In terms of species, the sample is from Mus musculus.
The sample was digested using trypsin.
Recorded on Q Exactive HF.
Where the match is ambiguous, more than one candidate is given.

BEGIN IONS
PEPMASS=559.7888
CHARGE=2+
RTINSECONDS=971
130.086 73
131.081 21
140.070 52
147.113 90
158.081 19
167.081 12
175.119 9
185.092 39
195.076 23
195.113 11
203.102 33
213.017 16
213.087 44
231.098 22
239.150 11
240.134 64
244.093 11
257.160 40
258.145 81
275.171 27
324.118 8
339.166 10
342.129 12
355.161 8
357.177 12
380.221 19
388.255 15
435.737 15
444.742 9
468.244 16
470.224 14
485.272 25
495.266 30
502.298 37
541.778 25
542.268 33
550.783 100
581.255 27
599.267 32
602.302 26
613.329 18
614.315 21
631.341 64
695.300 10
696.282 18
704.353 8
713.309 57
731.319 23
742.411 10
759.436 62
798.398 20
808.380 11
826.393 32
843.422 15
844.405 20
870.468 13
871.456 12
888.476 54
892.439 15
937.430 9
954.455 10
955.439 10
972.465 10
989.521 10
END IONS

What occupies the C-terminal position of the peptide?
Lysine, K.

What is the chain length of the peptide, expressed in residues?
Number of residues: 9.

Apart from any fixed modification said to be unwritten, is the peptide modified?
No modification to report.

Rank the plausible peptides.
ETEKENLQK (0.99)

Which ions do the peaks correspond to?
y1	147.113
y2	275.171
y3	388.255
y4	502.298
y5	631.341
y6	759.436
y6^2+	380.221
y7	888.476
y7^2+	444.742
y8	989.521
y8^2+	495.266
b2	231.098
b6	731.319
b7	844.405
b8	972.465
y1-17	130.086
y2-18	257.160
y2-17	258.145
y4-17	485.272
y5-18	613.329
y5-17	614.315
y6-17	742.411
y7-18	870.468
y7-17	871.456
y7-18^2+	435.737
b2-18	213.087
b3-18	342.129
b4-18	470.224
b5-18	599.267
b6-18	713.309
b7-18	826.393
b8-18	954.455
b8-17	955.439
a2	203.102
precursor-18^2+	550.783
int EN	244.093
int ENL-18	339.166
int ENL	357.177

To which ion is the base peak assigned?
m/z 550.783 corresponds to precursor-18^2+, i.e. the whole peptide after loss of water.

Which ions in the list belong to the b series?
b2, b6, b7 and b8.

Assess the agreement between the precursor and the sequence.
The expected m/z is 559.7880, making the error +1.4 ppm.